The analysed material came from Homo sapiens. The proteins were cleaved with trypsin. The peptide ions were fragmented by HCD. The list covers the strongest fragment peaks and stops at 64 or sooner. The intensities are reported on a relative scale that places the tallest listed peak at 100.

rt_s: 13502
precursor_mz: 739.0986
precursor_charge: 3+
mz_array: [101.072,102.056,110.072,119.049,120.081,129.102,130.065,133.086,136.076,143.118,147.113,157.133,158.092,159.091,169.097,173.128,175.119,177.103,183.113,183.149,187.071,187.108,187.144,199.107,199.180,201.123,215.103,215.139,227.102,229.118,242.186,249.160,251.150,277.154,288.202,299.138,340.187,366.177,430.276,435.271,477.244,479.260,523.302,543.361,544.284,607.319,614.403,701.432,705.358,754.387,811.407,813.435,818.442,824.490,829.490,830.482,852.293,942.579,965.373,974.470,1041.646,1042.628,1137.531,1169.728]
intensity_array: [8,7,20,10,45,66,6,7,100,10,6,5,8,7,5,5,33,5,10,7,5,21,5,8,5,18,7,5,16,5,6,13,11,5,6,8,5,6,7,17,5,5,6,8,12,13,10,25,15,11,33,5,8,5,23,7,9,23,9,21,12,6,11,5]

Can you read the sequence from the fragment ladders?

Taking the precursor at m/z 739.0986 with its charge of 3+, we get a neutral mass of 2214.274 Da.

y ions in order from the C-terminus, measured from water plus a proton (19.018):
y1 175.119: +156.101 = R
y2 288.202: +113.083 = L/I
y4 430.276: +142.074 = perhaps A + A
y5 543.361: +113.085 = L/I
y6 614.403: +71.042 = A
y7 701.432: +87.029 = S
y8 829.490: +128.058 = Q
y9 942.579: +113.089 = L/I
y10 1041.646: +99.067 = V
y11 1169.728: +128.082 = K
What remains between the final y ion and the whole peptide (MH+)? 1045.55 = residues not identified by this step

b ladder, starting at 1.007 for a proton, read from the N-terminus:
b2 229.118: +228.111 = tentatively D + L/I, or E + V, or M + P, order unknown
b ion 705.358: +476.240 = residues not identified by this step
b ion 818.442: +113.084 = L/I

Joining the ladders at b 818.442 and y 1169.728: 228.12 = tentatively D + L/I, or E + V, order unknown

That gives <228.111><476.240>L<228.12>KVLQSAL<142.074>LR; these steps do not settle the rest. L is written for L/I.

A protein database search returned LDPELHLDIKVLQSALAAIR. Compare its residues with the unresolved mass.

- LD: calculated 228.111, observed 228.111
- PELH: calculated 476.238, observed 476.240
- DI: calculated 228.111, observed 228.12
- AA: calculated 142.074, observed 142.074
Peptide mass: 2214.274 Da (calculated).

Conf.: 99%
Marked peaks:
* 175.12 = y1
* 701.43 = y7
* 942.58 = y9
* 829.49 = y8
* 110.07 = imm(H)
* 201.12 = a2
* 705.36 = b6
* 1041.65 = y10
* 614.40 = y6
* 101.07 = imm(Q)
* 158.09 = y1-17
* 818.44 = b7
* 543.36 = y5
* 102.06 = imm(E)
* 430.28 = y4
* 366.18 = int(HLD)
* 288.20 = y2
* 340.19 = int(PEL)
* 479.26 = int(LHLD)
* 824.49 = y15^2+
* 229.12 = b2
* 477.24 = int(PELH)
* 1169.73 = y11